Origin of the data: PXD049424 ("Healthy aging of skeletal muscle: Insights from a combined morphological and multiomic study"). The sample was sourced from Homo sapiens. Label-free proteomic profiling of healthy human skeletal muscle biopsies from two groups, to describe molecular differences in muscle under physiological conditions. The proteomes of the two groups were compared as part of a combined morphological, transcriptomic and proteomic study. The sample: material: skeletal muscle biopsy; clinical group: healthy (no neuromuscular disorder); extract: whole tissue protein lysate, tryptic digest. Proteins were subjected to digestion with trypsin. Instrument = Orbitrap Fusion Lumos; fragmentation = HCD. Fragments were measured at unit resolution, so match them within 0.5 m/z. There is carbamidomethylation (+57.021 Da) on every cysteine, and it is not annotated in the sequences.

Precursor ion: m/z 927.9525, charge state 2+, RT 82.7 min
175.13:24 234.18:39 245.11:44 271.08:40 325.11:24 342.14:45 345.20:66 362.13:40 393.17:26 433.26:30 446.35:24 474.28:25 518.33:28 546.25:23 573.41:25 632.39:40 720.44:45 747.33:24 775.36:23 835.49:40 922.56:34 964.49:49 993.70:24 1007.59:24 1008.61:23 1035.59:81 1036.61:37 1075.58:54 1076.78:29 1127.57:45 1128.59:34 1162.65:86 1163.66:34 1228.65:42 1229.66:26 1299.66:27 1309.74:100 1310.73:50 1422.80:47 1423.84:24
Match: SNCALFSTNLDWLVSK
Match probability: 99%
PTMs: only the fixed ones
Error: -4.2 ppm
Matched intensity: 48%
Backbone bonds with an ion: 8 of 15
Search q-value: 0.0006
Neutral mass: 1853.890 Da
Identified fragments:
m/z 234.18: y2
m/z 345.20: b3-NH3
m/z 362.13: b3
m/z 433.26: b4
m/z 446.35: y4
m/z 518.33: a5
m/z 546.25: b5
m/z 632.39: y5
m/z 747.33: y6 or y13++
m/z 1075.58: y9
m/z 1076.78: y9 M+1
m/z 1162.65: y10
m/z 1163.66: y10 M+1
m/z 1309.74: y11
m/z 1310.73: y11 M+1
m/z 1422.80: y12
m/z 1423.84: y12 M+1